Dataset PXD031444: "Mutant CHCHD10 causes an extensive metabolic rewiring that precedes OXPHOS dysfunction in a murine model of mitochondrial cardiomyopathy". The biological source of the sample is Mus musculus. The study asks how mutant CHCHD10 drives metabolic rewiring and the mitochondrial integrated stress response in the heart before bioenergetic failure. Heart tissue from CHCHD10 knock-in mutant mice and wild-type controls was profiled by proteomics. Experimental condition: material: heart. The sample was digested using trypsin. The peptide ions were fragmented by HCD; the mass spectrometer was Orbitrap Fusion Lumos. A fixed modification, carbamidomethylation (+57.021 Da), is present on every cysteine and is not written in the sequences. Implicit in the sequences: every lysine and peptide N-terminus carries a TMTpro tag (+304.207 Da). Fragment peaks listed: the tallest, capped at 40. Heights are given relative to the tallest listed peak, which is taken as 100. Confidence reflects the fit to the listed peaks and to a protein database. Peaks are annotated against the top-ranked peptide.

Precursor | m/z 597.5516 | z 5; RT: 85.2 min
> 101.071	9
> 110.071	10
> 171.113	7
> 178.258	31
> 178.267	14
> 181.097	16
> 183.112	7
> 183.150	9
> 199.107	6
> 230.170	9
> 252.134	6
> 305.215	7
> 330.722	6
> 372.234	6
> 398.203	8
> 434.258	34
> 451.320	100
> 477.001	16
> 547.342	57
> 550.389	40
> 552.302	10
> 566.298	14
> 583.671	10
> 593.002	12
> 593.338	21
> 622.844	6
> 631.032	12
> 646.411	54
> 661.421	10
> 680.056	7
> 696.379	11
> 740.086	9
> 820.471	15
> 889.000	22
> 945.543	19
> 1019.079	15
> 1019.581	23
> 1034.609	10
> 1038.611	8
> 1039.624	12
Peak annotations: y1 at 451.320, y2 at 550.389, b1 at 434.258, b2 at 547.342, b3 at 646.411, b12^2+ at 820.471, b13^2+ at 889.000, b13^3+ at 593.002, b14^2+ at 945.543, b15^2+ at 1019.079, y3-NH3 at 661.421, internal PT-CO at 171.113, internal PT-H2O at 181.097, internal PT at 199.107, internal PTAQ at 398.203, imm Q at 101.071, imm H at 110.071, cleaved tag at 305.215, b13^3+ isotope at 593.338, b15^2+ isotope at 1019.581
Likeliest peptide: ELVPIAAQLDREHLFPTAQVK 90%
PTMs: only the fixed ones; Cleavages seen: 9 of 20; Protein: Short-chain specific acyl-CoA dehydrogenase, mitochondrial (Acads, Q07417); Location: 52-72; Species: Mus musculus; Observed mass: 2982.722 Da; Order not fixed by the main ion series: P4-E12, P16-Q19